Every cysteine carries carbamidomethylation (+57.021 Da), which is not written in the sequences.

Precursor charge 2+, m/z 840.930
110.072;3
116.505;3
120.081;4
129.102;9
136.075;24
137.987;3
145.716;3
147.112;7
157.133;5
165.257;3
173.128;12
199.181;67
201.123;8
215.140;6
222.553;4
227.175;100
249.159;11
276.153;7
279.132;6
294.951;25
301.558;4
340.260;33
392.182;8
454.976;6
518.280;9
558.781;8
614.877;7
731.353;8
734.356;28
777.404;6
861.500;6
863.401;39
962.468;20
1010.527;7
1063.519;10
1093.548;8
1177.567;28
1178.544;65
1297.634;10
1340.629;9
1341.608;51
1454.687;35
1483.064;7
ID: LLLYDTVQ(deam)SELEEK
Match probability: 0.99
Not ruled out: none
PTMs: deamidation on Q8
Monoisotopic mass: 1679.8505 Da
Intensity explained: 74%
Protein's organism: Homo sapiens
Peak labels:
y1 147.112
y2 276.153
y4 518.280
y6 734.356
y7 863.401
y8 962.468
y9 1063.519
y10 1178.544
y11 1341.608
y12 1454.687
b2 227.175
b3 340.260
y1-H2O 129.102
a2 199.181
int. TV-CO 173.128
int. TV 201.123
int. LYD 392.182
immonium Y 136.075

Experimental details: Organism: Homo sapiens. The peptides come from proteins digested with trypsin. Ions fragmented via HCD.